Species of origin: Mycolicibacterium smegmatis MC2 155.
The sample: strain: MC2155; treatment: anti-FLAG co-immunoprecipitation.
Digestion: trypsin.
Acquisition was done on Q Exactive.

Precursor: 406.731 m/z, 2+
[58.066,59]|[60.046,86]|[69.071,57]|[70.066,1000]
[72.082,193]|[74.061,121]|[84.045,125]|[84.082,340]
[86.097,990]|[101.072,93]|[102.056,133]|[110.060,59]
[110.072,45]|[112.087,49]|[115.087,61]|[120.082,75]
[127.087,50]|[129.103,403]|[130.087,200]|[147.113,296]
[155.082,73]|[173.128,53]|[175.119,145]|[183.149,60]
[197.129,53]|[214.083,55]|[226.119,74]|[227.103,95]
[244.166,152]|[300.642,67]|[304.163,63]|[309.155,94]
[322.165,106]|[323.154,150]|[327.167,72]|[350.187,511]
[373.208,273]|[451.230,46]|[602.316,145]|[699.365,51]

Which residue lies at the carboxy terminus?
Lysine (K)

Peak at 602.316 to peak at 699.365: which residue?
The interval measures 97.049 and matches proline (P), residue mass 97.053.

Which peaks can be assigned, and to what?
* 147.113 = y1 +K
* 373.208 = y3 +PE
* 602.316 = y6 +GAT
* 699.365 = y7 +P
* 350.187 = y7(2+)
* 129.103 = y1-H2O
* 130.087 = y1-NH3
* 183.149 = a2
* 127.087 = int(PG-CO)
* 155.082 = int(PG)
* 226.119 = int(PGA)
* 227.103 = int(PE)
* 327.167 = int(PGAT)
* 70.066 = immonium P
* 74.061 = immonium T
* 84.045 = immonium E-H2O
* 84.082 = immonium K-NH3
* 86.097 = immonium L/I
* 102.056 = immonium E

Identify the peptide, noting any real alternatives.
IPGATPEK [firm]